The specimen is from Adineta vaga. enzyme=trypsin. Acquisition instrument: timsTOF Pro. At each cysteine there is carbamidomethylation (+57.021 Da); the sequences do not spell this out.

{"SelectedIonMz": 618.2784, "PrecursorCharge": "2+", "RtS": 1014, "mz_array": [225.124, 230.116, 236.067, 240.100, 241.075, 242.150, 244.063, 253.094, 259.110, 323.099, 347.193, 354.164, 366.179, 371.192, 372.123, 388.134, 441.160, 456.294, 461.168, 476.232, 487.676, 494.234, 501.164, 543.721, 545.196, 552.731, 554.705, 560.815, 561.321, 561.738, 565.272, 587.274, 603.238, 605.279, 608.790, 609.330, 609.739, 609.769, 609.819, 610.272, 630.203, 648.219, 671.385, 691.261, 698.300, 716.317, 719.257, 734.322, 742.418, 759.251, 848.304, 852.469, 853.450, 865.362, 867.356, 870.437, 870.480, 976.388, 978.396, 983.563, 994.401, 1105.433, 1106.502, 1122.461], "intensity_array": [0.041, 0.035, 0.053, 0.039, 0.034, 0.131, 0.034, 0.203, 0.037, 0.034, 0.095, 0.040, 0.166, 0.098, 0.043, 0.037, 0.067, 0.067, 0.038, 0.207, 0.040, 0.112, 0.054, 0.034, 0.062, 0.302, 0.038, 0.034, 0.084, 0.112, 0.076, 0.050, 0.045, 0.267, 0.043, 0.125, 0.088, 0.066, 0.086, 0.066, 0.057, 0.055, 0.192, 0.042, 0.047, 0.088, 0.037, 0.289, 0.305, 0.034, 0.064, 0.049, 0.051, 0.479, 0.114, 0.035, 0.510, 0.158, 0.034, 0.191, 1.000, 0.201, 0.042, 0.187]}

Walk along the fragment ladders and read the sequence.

The neutral mass calculated from the precursor m/z 618.2784 and charge 2+ is 1234.542 Da.

From the C-terminus, the y series, with water plus one proton (19.018) as its origin:
y? 347.193: +328.175 = an unread stretch
y? 476.232: +129.039 = E
y? 605.279: +129.047 = E
y? 734.322: +129.043 = E
y? 865.362: +131.040 = M
y? 994.401: +129.039 = E
y? 1122.461: +128.060 = Q
Intact peptide (MH+) less the final y ion: 113.09 = L/I

Reading from the N-terminal end, the b series starts at a proton (1.007):
b2 242.150: +241.143 = a gap that may be L/I + Q (this step gives no order)
b3 371.192: +129.042 = E

Sequence with mass gaps: LQEMEEE<gap 328.175>. Mass does not tell L from I, so L stands for either.

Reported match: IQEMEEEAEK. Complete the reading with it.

AEK accounts for the 328.175 gap (calc. 328.175).
The peptide's calculated mass is 1234.539 Da.

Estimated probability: 0.99
Peak annotations:
994.401 → y8
865.362 → y7
552.731 → y9-H2O++
734.322 → y6
605.279 → y5
476.232 → y4
1105.433 → y9-NH3
1122.461 → y9
976.388 → y8-H2O
242.150 → b2
561.738 → y9++
371.192 → b3
347.193 → y3
716.317 → y6-H2O
610.272 → precursor-NH3++ M+1
609.769 → precursor-NH3++
587.274 → y5-H2O
225.124 → b2-NH3
354.164 → b3-NH3
388.134 → internal EEE